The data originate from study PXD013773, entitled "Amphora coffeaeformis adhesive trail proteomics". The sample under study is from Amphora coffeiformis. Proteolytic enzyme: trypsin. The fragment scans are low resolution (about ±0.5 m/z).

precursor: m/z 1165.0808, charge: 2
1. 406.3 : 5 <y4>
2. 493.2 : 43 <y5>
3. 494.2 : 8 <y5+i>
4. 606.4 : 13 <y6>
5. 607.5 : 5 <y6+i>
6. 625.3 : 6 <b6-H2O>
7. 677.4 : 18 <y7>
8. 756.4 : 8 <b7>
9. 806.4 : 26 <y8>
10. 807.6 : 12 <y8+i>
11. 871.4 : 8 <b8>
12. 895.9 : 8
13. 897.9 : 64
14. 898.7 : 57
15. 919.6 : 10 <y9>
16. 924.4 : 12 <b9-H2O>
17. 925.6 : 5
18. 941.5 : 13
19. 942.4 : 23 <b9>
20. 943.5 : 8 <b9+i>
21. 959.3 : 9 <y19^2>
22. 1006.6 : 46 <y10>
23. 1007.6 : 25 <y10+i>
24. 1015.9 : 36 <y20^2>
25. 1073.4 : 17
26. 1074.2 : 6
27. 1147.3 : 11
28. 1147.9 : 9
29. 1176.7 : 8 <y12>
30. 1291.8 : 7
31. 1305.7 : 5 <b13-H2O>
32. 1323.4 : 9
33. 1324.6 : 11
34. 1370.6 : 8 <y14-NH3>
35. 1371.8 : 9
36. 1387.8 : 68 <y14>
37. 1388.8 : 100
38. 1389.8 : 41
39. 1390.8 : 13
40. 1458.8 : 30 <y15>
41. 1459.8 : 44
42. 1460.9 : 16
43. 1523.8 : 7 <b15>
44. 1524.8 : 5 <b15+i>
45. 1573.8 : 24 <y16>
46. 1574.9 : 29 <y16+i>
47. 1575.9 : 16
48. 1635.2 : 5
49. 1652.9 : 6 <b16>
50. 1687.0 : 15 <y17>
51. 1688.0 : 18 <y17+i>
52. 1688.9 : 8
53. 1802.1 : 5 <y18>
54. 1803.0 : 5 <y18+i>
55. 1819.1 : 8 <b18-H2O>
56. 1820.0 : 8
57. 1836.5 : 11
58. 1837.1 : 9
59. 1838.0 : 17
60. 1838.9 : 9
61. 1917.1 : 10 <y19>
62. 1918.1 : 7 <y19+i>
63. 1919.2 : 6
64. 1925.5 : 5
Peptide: AIDLN(deam)DIDAPNGLSIEAISSSGR 0.80; else AIDLNDIDAPN(deam)GLSIEAISSSGR 0.10
Positional isomers that this scan does not fully resolve.
Source protein: VWFD domain-containing protein (A0A516EZ61); Location: 334-356; Organism: Amphora coffeiformis; Observed mass: 2328.147 Da